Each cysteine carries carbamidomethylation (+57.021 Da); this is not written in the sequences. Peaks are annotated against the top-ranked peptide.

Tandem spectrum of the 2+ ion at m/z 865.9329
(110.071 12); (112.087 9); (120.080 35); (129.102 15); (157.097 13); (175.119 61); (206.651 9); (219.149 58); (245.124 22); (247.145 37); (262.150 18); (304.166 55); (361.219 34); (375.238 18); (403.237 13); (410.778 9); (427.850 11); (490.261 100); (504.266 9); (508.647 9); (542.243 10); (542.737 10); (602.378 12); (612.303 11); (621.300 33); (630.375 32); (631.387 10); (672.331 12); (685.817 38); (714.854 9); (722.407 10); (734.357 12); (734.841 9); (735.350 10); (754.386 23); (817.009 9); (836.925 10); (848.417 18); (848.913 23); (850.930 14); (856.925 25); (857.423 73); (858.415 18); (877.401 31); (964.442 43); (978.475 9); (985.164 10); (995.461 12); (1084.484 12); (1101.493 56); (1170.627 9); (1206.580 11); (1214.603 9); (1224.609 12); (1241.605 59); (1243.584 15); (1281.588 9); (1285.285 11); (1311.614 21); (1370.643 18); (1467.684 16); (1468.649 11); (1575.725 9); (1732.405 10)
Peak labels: y1 175.119; y2 262.150; y3 361.219; y4 490.261; y8 877.401; y9 964.442; y10 1101.493; b2 247.145; b3 304.166; b4 403.237; b6 630.375; b12 1241.605; b12++ 621.300; b13 1370.643; b13++ 685.817; y2-NH3 245.124; y10-H2O++ 542.243; y10-NH3++ 542.737; y12-NH3 1311.614; y14-NH3 1467.684; y14-NH3++ 734.357; b12-H2O++ 612.303; a2 219.149; a4 375.238; a6 602.378; precursor-H2O++ 856.925; precursor-NH3++ 857.423; internal VG-CO 129.102; internal VG 157.097; imm H 110.071; imm R-NH3 112.087; imm F 120.080
Hits:
1. FVGVARHSGSQDEVSR: confident, 99%
Chemical formula: C72H115N25O25
Calculated mass: 1729.8496 Da
Share of listed intensity explained: 73%
Cleavages seen: 10 of 15

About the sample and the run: Sample conditions: run type: standard. Peptides were fragmented with HCD. No biological sample was used; the peptides were synthesised.